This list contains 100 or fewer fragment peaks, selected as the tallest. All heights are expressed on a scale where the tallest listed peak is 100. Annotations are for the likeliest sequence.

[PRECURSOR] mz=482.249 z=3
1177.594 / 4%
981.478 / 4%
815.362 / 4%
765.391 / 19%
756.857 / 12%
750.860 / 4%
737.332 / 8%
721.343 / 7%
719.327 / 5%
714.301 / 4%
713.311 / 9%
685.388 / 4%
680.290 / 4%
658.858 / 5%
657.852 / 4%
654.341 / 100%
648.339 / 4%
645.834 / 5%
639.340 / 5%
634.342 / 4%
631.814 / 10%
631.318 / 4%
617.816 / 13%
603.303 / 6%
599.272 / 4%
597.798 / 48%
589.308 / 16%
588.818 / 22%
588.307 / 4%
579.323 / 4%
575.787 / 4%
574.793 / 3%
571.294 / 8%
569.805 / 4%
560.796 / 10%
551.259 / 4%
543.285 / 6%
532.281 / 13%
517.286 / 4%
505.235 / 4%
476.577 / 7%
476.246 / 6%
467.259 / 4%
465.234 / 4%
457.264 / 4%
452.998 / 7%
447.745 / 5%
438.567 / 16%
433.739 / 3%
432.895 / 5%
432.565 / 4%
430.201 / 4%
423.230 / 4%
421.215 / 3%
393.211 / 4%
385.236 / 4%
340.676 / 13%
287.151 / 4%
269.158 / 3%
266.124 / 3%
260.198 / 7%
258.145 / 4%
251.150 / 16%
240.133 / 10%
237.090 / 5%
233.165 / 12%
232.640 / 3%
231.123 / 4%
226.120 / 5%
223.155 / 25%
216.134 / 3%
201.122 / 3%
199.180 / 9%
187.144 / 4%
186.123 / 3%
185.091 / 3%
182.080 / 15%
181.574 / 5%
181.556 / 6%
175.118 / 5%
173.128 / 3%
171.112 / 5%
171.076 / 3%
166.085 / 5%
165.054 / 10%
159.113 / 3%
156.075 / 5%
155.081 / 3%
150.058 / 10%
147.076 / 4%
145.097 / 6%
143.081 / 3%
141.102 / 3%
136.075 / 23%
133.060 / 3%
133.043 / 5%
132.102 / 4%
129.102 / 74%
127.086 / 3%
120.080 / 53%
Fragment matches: 150.06 y1 +M, 237.09 y2 +S, 551.26 y5 +RSA, 765.39 y7 +TI, 597.80 y11^2, 654.34 y12^2 +L, 251.15 b2 +HL, 232.64 b4^2 +GR, 340.68 b6^2 +TD, 447.75 b8^2 +TI, 648.34 b12^2, 517.29 b9-17^2, 560.80 b10-17^2, 639.34 b12-18^2, 223.16 a2, 476.25 prec-18^3, 476.58 prec-17^3, 430.20 internal-GRTD
Candidate: HLGRTDTIRSASM, probability 0.99
Elemental formula: C58H101N21O20S
Monoisotopic mass: 1443.7252 Da
Share of listed intensity explained: 32%
From protein: Carnitine O-acetyltransferase (CRAT, P43155)
Protein's organism: Homo sapiens
Order not fixed by the main ion series: G3-R4, T5-D6, T7-I8, R9-A11

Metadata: The material is from Homo sapiens. The digest was prepared with chymotrypsin. The mass spectrometer used was Orbitrap Eclipse, with HCD as the fragmentation method.